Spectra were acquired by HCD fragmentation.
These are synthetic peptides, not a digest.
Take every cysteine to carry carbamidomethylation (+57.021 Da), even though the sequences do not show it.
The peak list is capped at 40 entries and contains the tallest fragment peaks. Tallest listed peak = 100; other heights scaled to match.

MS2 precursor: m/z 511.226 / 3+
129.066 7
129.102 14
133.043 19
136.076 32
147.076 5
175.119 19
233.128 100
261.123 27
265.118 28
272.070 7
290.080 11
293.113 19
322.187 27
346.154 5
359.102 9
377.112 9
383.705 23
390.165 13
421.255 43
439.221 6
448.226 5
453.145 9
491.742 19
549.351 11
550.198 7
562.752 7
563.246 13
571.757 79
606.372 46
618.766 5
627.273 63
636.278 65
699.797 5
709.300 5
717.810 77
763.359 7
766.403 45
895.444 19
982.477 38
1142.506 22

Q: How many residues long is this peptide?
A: Residue count: 12.

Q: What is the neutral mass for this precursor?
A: Subtract 1.00728 from the m/z and multiply the result by 3: 1530.656 Da.

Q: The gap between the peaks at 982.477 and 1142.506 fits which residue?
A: For a gap of 160.029, the match is cysteine (C) with carbamidomethylation, with residue mass 160.031.

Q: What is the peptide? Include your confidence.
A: PYECSECGKVFR [very strong]

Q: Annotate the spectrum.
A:
133.043  imm C(cam)
136.076  imm Y
175.119  y1
233.128  a2
261.123  b2
265.118  int. YE-CO
272.070  int. EC-H2O
290.080  int. EC
293.113  int. YE
322.187  y2
346.154  int. CGK
359.102  int. ECS-H2O
377.112  int. ECS
383.705  y6^2+
390.165  b3
421.255  y3
439.221  y7-H2O^2+
448.226  y7^2+
453.145  int. YEC
491.742  y8^2+
549.351  y4
550.198  b4
562.752  y9-H2O^2+
563.246  y9-NH3^2+
571.757  y9^2+
606.372  y5
627.273  y10-H2O^2+
636.278  y10^2+
709.300  y11-NH3^2+
717.810  y11^2+
766.403  y6
895.444  y7
982.477  y8
1142.506  y9

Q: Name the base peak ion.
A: You are looking at a2 at m/z 233.128, which corresponds to the first 2 residues (PY), charge 1+, minus CO.

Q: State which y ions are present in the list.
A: y1, y2, y3, y4, y5, y6, y7, y8, y9, y10 and y11.

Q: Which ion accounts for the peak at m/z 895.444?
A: Peak m/z 895.444 -> y7: the last 7 residues (ECGKVFR), charge 1+.